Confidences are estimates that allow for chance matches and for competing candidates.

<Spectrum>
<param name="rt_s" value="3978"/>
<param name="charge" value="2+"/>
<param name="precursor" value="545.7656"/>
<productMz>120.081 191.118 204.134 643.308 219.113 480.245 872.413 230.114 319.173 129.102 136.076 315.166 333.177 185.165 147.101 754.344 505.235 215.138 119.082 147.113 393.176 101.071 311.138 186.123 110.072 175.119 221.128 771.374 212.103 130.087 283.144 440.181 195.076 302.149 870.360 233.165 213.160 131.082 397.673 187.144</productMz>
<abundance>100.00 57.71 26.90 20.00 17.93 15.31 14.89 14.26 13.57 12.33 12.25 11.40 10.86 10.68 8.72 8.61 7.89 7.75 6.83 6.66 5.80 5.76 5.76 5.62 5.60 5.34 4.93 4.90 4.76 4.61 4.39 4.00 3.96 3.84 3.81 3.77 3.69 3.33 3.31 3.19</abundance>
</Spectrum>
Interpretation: AFTQYFEGK
Est. probability: 0.99
Competing matches: none close
Mass error: +3.2 ppm
Explained intensity: 81%
Bonds covered: 7 of 8
Species: Chlamydomonas reinhardtii
Measured neutral mass: 1089.517 Da
Order not fixed by the main ion series: A1-F2
Peak assignments: 101.071 -> immonium Q; 120.081 -> immonium F; 129.102 -> y1-H2O; 130.087 -> y1-NH3; 136.076 -> immonium Y; 147.113 -> y1; 186.123 -> y2-H2O; 191.118 -> a2; 204.134 -> y2; 212.103 -> internal-TQ-H2O; 219.113 -> b2; 230.114 -> internal-TQ; 283.144 -> internal-YF-CO; 302.149 -> b3-H2O; 311.138 -> internal-YF; 315.166 -> y3-H2O; 333.177 -> y3; 393.176 -> internal-TQY; 440.181 -> internal-YFE; 480.245 -> y4; 643.308 -> y5; 754.344 -> y6-NH3; 771.374 -> y6; 870.360 -> b7-NH3; 872.413 -> y7

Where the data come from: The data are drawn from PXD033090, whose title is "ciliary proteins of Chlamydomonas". The origin of the sample is Chlamydomonas reinhardtii. Recorded for this sample: strain: 21gr (CC-1690, mt+); genotype: wild type; material: cilia. The sample was digested using trypsin. Instrument: Q Exactive HF; fragmentation: HCD.